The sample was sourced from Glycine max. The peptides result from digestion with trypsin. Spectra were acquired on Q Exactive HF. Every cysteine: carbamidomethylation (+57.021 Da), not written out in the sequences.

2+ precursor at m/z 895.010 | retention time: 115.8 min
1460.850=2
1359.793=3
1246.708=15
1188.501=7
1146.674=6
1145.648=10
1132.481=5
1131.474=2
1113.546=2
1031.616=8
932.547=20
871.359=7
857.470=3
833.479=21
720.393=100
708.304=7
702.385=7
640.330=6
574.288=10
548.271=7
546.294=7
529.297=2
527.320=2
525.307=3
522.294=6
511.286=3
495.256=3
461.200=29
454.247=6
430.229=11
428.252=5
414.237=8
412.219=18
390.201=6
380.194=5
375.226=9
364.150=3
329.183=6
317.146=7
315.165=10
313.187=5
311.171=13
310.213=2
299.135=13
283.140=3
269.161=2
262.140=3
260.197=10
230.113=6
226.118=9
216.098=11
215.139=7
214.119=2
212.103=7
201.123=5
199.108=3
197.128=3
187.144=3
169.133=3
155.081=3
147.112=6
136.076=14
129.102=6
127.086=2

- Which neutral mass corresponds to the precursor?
  1788.005 Da, from (m/z − 1.00728) × 2.

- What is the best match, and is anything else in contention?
    LSQTLTNVVIPTFDLK - 99%

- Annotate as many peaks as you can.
  147.112 y1 | 260.197 y2 | 375.226 y3 | 522.294 y4 | 720.393 y6 | 833.479 y7 | 932.547 y8 | 1031.616 y9 | 1145.648 y10 | 1246.708 y11 | 1359.793 y12 | 1460.850 y13 | 201.123 b2 | 329.183 b3 | 430.229 b4 | 857.470 b8 | 129.102 y1-H2O | 702.385 y6-H2O | 311.171 b3-H2O | 412.219 b4-H2O | 525.307 b5-H2O | 187.144 int. TL-CO | 197.128 int. TL-H2O | 199.108 int. PT | 212.103 int. QT-H2O | 214.119 int. NV | 215.139 int. TL | 216.098 int. SQ | 230.113 int. QT | 299.135 int. SQT-H2O | 310.213 int. VIP | 313.187 int. NVV | 315.165 int. TNV | 317.146 int. SQT | 364.150 int. TFD | 414.237 int. TNVV | 428.252 int. LTNV | 574.288 int. PTFDL
Probably mixed in: WPLGWPVGGYPGPQGPYYCSAGADK (3+, m/z 894.08): 262.140 y2 | 390.201 y4 | 454.247 b4 | 548.271 y6 | 640.330 b5 | 708.304 y7 | 871.359 y8 | 1131.474 y10 | 1188.501 y11